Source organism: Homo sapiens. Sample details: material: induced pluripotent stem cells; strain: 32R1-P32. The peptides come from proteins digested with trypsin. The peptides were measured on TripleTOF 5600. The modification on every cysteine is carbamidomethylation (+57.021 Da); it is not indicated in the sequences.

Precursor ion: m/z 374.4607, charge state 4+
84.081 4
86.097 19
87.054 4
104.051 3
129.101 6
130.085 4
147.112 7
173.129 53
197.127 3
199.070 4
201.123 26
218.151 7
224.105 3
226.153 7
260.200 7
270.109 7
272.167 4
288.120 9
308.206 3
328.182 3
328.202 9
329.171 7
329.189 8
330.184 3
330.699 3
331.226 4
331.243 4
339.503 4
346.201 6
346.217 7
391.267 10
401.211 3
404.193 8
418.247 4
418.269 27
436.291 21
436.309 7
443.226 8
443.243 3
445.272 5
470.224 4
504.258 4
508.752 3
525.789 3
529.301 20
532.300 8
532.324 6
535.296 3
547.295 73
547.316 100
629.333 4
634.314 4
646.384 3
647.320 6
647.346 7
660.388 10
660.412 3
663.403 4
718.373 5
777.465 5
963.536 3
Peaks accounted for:
147.11,y1
218.15,y2
445.27,y4
532.30,y5
647.35,y6
718.37,y7
226.15,b2
436.29,b4
777.47,b7
963.54,b9
525.79,b10++
129.10,y1-H2O
130.09,y1-NH3
201.12,y2-NH3
629.33,y6-H2O
646.38,b6-NH3
84.08,imm(K-NH3)
86.10,imm(L/I)
87.05,imm(N)
Candidate sequences:
  KPPLLNNADSVQAK - high
Calculated monoisotopic mass: 1493.8202 Da
Error: -4.3 ppm
Explained intensity: 24%
Bond coverage: 8 of 13
Observed mass: 1493.814 Da